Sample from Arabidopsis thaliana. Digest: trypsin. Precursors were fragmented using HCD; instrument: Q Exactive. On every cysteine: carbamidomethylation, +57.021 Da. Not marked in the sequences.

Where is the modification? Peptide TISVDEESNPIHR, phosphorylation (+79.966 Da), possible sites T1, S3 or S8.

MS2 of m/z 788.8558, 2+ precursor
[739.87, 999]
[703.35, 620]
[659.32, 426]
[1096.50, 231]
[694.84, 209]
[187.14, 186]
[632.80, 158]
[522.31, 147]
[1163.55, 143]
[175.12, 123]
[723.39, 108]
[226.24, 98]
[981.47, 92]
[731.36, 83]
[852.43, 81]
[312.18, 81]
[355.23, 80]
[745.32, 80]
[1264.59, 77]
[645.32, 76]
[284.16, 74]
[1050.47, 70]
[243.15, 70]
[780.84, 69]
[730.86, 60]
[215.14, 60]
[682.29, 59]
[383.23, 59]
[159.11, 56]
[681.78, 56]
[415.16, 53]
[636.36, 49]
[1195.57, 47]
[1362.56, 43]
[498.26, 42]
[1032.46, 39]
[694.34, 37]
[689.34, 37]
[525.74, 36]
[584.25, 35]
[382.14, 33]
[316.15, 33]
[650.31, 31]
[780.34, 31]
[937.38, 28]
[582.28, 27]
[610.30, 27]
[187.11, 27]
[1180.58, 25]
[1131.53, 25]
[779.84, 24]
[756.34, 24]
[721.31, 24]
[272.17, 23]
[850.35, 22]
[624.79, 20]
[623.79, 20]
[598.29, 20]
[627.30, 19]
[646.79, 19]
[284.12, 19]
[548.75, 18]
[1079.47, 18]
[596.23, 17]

Take b2 at 215.14, y11(2+) at 681.78 and y11 at 1362.56: this evidence fits S3 and not T1. The observation of y6 at 723.39, y8 at 981.47 and y9 at 1096.50 is consistent with S3 and inconsistent with S8. Answer: S3 (TIS[+79.9663]VDEESNPIHR).

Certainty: very strong, 99%
Annotated peaks:
y1 175.12
y2 312.18
y4 522.31
y5 636.36
y6 723.39
y7 852.43
y8 981.47
y9 1096.50
y9(2+) 548.75
y10 1195.57
y10(2+) 598.29
y11 1362.56
y11(2+) 681.78
b2 215.14
b3 382.14
b5 596.23
y9-NH3 1079.47
y11-H3PO4 1264.59
y11-H3PO4(2+) 632.80
y12-H3PO4(2+) 689.34
b3-H3PO4 284.16
b4-H3PO4 383.23
b5-H3PO4 498.26
b6-H3PO4 627.30
b7-H3PO4 756.34
a2 187.14
p-H3PO4(2+) 739.87
p-H2O(2+) 779.84
p-NH3(2+) 780.34
y11(2+) iso1 682.29